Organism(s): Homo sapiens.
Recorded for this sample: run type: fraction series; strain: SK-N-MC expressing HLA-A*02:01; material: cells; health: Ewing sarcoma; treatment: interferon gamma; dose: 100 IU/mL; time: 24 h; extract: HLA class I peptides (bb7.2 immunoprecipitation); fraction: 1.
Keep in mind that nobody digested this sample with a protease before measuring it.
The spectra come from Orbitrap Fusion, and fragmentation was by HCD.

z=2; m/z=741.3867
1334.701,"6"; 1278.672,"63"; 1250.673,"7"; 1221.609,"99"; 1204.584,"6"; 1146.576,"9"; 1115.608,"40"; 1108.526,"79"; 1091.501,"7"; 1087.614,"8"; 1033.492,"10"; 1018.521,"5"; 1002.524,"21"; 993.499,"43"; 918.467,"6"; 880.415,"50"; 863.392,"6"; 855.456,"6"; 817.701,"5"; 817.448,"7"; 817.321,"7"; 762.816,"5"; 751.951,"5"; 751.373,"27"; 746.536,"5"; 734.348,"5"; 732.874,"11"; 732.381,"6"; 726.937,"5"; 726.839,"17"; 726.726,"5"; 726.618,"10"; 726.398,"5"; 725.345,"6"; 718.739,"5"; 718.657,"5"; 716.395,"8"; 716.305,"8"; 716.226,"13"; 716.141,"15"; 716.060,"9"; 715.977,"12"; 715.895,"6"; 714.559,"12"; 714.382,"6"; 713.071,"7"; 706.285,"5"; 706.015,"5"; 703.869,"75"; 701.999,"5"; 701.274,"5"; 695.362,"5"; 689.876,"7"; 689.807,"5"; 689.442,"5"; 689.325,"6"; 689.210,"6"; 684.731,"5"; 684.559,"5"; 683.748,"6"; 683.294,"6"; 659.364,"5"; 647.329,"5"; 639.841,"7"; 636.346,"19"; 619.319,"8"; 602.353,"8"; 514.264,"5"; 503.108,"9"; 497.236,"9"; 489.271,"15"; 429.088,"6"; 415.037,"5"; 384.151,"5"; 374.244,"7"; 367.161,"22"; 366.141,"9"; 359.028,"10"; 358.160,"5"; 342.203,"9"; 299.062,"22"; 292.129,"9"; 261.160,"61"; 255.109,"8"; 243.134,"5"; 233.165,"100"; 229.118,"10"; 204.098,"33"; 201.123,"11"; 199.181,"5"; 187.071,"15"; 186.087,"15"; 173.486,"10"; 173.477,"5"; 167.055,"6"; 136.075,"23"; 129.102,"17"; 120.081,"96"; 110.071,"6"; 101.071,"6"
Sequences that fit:
1) FLLDIEDRIYQG	0.99
Elemental formula: C68H104N16O21; Calculated mass: 1480.7562 Da; Matched intensity: 71%; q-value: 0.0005; Protein match: Bromodomain adjacent to zinc finger domain protein 1A (BAZ1A, Q9NRL2); Residues: 982-993; Taxon: Homo sapiens; Observed mass: 1480.759 Da; Order not shown by the fragments: none
What each peak is: Q immonium at 101.071, F immonium at 120.081, Y immonium at 136.075, y2-H2O at 186.087, y2-NH3 at 187.071, internal LD-CO at 201.123, y2 at 204.098, internal LD at 229.118, a2 at 233.165, internal IE at 243.134, b2 at 261.160, internal YQ at 292.129, internal LLD at 342.203, internal DIE at 358.160, y3 at 367.161, b3 at 374.244, b4 at 489.271, internal IEDR at 514.264, b5 at 602.353, y5-NH3 at 619.319, y5 at 636.346, b10(2+) at 639.841, b11-NH3(2+) at 695.362, b11(2+) at 703.869, parent-H2O(2+) at 732.381, parent-NH3(2+) at 732.874, y6-NH3 at 734.348, y6 at 751.373, y7-NH3 at 863.392, y7 at 880.415, y8 at 993.499, b8 at 1002.524, a9 at 1087.614, y9-NH3 at 1091.501, y9 at 1108.526, b9 at 1115.608, y10-NH3 at 1204.584, y10 at 1221.609, a10 at 1250.673, b10 at 1278.672, y11 at 1334.701